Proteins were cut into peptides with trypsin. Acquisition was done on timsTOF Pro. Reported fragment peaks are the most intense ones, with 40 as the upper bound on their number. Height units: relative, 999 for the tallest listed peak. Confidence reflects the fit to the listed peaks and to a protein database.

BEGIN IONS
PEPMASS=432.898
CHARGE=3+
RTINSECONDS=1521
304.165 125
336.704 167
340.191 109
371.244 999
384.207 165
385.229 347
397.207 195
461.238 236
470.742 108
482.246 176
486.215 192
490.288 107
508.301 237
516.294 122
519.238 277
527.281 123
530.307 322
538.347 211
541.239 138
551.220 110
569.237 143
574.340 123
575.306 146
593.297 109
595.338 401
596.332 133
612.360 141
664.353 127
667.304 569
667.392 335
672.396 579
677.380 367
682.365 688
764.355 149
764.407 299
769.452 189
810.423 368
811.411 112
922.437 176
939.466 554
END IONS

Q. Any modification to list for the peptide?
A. The answer is no.

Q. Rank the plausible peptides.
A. FPIEQSSHPVR 0.99

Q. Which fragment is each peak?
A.
  371.244 y3
  682.365 y6
  939.466 y8
  595.338 y5
  810.423 y7
  508.301 y4
  922.437 y8-NH3
  575.306 y10++
  664.353 y6-H2O
  340.191 int(PIE)
  490.288 y4-H2O

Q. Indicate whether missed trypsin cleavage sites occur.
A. Missed sites: 0.

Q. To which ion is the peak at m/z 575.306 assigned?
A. Ion: y10++. m/z: 575.306. Corresponds to the last 10 residues (PIEQSSHPVR), charge 2+.

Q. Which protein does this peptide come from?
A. WD repeat-containing protein 13 (WDR13, Q9H1Z4), residues 399 to 409.